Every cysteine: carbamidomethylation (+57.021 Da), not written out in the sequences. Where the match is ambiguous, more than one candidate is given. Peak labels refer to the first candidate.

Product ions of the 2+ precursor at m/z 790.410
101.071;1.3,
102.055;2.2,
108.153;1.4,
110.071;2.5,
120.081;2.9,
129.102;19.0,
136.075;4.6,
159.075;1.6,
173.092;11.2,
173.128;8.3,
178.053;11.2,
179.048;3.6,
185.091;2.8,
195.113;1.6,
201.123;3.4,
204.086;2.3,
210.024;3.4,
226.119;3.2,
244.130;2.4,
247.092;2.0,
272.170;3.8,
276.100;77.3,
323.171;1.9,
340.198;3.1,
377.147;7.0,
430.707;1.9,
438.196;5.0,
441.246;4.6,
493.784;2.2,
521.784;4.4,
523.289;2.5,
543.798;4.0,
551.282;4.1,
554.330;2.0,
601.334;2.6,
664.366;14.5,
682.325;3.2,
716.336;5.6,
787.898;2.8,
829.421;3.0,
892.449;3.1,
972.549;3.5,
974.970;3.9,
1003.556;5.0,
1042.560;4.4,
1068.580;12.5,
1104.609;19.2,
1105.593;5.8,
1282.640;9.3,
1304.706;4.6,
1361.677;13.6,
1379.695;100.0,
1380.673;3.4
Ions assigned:
1379.695  y(13)
276.100  y(2)
1361.677  y(13)-H2O
1282.640  y(12)
173.128  a(2)
377.147  y(3)
716.336  y(6)
438.196  PPAGD internal
441.246  PNKT internal
1304.706  b(13)
551.282  PPAGDI internal
179.048  y(1)
201.123  b(2)
226.119  PAG internal
340.198  PNK internal
829.421  y(7)
523.289  b(6)
323.171  PPAG internal
195.113  PP internal
Possible peptides:
1) SLPPAGDILPNKTPC, 0.99
Modifications: only the fixed ones; Chemical formula: C69H114N18O22S; Monoisotopic mass: 1578.8076 Da; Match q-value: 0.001; Taxon: Homo sapiens; Residues whose order the peaks leave open: S1-L2, P4-G6, D7-I8, P10-K12

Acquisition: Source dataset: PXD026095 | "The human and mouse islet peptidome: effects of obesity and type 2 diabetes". The study covers Homo sapiens and Mus musculus. Note that the peptides were measured with no protease digestion. Instrument used: Q Exactive.